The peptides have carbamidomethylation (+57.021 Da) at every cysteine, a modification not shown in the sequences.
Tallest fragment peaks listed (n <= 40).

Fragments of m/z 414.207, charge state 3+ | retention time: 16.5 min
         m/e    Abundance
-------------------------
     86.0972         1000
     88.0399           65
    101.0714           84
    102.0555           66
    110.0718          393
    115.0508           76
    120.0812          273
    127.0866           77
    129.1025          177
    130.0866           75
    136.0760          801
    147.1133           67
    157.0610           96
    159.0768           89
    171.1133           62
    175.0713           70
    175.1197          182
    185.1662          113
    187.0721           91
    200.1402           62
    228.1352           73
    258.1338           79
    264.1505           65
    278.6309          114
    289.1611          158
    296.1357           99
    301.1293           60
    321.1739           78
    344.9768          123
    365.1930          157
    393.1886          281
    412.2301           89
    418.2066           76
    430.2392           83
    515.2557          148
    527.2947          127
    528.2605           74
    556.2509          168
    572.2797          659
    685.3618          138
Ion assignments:
m/z 175.1197: y1
m/z 289.1611: y2
m/z 418.2066: y3
m/z 515.2557: y4
m/z 258.1338: y4++
m/z 572.2797: y5
m/z 685.3618: y6
m/z 393.1886: b4
m/z 556.2509: b5
m/z 278.6309: b5++
m/z 228.1352: a3
m/z 365.1930: a4
m/z 528.2605: a5
m/z 159.0768: internal-SA
m/z 171.1133: internal-IG
m/z 296.1357: internal-SAH
m/z 301.1293: internal-HY
m/z 86.0972: imm. L/I
m/z 102.0555: imm. E
m/z 110.0718: imm. H
m/z 136.0760: imm. Y
Call: PSAHYIGPENR (0.99)
Modified residues: none | Molecular formula: C54H81N17O17 | Theoretical neutral mass: 1239.5996 Da | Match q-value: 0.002 | Neutral mass: 1239.599 Da | Residues the ladder does not order: P1-H4

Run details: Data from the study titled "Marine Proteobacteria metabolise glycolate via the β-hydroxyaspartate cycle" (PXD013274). The sample comes from Paracoccus denitrificans PD1222. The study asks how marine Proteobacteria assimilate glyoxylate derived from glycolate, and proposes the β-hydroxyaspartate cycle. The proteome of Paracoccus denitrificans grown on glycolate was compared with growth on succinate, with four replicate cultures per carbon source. Sample conditions: strain: PD1222; material: cells; time: mid-exponential phase; extract: SDS lysate, tryptic peptides (SP3). Digest: trypsin. Spectra were acquired on Q Exactive.